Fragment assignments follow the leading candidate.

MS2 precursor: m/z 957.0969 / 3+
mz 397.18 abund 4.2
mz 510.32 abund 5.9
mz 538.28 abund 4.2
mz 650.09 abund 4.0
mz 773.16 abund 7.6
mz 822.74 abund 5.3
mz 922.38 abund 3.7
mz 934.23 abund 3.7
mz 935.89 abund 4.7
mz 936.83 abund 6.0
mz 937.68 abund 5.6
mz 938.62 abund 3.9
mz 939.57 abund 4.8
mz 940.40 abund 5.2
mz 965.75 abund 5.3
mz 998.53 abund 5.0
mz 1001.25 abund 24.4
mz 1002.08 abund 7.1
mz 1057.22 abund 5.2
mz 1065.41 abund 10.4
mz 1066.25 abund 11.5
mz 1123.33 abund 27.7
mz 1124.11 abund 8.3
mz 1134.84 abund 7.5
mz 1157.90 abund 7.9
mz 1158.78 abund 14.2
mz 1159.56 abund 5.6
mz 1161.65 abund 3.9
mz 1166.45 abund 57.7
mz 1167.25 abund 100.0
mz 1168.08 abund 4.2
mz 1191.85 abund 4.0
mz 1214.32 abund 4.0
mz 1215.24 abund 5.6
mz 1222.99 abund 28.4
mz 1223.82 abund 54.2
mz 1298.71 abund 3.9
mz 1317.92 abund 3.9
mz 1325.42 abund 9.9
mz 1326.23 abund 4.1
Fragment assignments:
y9+	998.53
y10+	1161.65
y11+	1298.71
y13++	773.16
y14++	822.74
y17++	965.75
y18++	1001.25
y20++	1123.33
y21++	1166.45
y22++	1222.99
b5+	538.28
b9+	940.40
b9-H2O+	922.38
a4+	397.18
y19++ or b20++	1065.41
b13+ or y24++	1325.42
Possible sequences:
  GYGFISDEAGNDVFVHYSGLNM(+15.99)EGFK: fairly high, 90%
PTMs: oxidation on M22
Chemical formula: C129H181N31O42S
Monoisotopic mass: 2868.2701 Da
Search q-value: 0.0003
Source protein: Cold shock protein (Beta-ribbon, CspA family) (SAMN02745229_03043, A0A1M6AVD0)
Protein positions: 14-39
Taxon: Butyrivibrio fibrisolvens
Precursor neutral mass: 2868.269 Da
Residues the ladder does not order: G1-F4, D7-E8, G10-D12, F14-V15, S18-K26

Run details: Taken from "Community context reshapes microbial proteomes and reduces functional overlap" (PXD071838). Digestion of the proteins employed trypsin. For these spectra the fragmentation method was CID. MS2 resolution: low (0.5 m/z tolerance).